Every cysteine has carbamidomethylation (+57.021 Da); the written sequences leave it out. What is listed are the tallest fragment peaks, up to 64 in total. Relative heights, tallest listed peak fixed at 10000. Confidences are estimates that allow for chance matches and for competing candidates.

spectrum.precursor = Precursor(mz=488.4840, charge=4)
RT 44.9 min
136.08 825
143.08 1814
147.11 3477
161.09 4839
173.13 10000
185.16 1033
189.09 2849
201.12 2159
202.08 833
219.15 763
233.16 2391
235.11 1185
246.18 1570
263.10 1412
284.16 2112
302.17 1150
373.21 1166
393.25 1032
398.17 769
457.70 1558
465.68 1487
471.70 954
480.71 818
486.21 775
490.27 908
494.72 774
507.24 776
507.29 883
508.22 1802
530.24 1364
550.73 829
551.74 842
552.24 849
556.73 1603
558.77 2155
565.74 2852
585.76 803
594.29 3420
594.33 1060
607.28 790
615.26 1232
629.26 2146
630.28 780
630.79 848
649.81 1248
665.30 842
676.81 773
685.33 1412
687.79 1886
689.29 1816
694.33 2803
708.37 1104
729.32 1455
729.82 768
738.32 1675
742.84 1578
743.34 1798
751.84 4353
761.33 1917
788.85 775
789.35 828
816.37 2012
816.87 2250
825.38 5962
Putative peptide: none found
Observed mass: 1949.907 Da

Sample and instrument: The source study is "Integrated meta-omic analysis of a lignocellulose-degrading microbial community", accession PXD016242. Digestion enzyme: trypsin. The fragmentation method was HCD, and the measurements were made on Q Exactive.